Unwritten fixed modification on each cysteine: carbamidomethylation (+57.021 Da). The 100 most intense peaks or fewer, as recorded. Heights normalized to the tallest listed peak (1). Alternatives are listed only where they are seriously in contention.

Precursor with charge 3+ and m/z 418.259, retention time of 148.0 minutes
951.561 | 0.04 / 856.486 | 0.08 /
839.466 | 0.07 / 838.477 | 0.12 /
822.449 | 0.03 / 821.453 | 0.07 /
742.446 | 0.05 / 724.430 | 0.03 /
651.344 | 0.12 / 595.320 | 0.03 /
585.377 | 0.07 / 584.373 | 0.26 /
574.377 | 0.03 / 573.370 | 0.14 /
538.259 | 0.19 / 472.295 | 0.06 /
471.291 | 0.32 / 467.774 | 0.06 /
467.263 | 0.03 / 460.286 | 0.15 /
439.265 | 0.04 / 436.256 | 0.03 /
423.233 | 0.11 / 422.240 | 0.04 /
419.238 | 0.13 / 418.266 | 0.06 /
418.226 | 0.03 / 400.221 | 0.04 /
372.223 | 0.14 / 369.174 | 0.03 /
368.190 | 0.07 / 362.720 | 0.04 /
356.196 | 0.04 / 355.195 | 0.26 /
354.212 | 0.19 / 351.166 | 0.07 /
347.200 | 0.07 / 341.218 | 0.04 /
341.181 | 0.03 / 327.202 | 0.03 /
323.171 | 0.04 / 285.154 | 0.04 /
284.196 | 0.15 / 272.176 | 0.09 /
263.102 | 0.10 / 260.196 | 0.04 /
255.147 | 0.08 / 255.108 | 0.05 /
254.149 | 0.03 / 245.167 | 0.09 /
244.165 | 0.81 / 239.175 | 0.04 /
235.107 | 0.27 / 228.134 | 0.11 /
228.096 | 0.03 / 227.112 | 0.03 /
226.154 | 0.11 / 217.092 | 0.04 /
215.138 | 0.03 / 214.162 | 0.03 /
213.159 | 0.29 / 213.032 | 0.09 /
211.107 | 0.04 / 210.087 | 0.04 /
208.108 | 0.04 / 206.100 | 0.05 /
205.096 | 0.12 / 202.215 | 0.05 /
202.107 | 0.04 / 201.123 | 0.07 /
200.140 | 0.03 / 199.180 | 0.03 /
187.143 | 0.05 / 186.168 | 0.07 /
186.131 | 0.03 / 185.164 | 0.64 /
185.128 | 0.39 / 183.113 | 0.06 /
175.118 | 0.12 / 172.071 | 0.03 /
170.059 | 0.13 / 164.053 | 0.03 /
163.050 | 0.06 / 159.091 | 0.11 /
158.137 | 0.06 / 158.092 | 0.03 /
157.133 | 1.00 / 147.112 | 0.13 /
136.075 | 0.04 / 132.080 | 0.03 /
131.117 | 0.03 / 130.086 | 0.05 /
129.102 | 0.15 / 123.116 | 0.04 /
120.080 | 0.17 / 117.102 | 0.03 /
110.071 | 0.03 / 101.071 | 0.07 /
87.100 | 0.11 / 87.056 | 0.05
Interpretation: ALVLNGTLVQPK 99%
Monoisotopic mass: 1251.7551 Da
Share of listed intensity explained: 61%
Bond coverage: 9 of 11
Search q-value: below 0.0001
Measured neutral mass: 1251.755 Da
Residues the ladder does not order: A1-L2, G6-T7
Identified fragments: 87.06 (Imm-N), 101.07 (Imm-Q), 129.10 (y1-H2O), 130.09 (y1-NH3), 147.11 (y1), 157.13 (a2), 158.14 (a2 isotope), 172.07 (internal-NG), 185.13 (b2), 185.16 (internal-LV-CO), 186.13 (b2 isotope), 186.17 (internal-LV-CO isotope), 187.14 (internal-TL-CO), 200.14 (internal-LN-CO), 213.16 (internal-LV), 214.16 (internal-LV isotope), 215.14 (internal-TL), 226.15 (y2-H2O), 228.13 (internal-LN), 244.17 (y2), 245.17 (y2 isotope), 284.20 (b3), 285.15 (internal-LNG), 327.20 (internal-VLN), 341.22 (internal-LVQ), 354.21 (y3-H2O), 355.20 (y3-NH3), 356.20 (y3-NH3 isotope), 362.72 (y7-H2O 2+), 372.22 (y3), 471.29 (y4), 472.30 (y4 isotope), 584.37 (y5), 585.38 (y5 isotope), 724.43 (y7-H2O), 742.45 (y7), 838.48 (y8-H2O), 839.47 (y8-NH3), 856.49 (y8), 951.56 (y9-H2O)

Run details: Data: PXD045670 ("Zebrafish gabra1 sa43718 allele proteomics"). Organism(s): Danio rerio. Proteins were digested with trypsin. The peptides were measured on Q Exactive.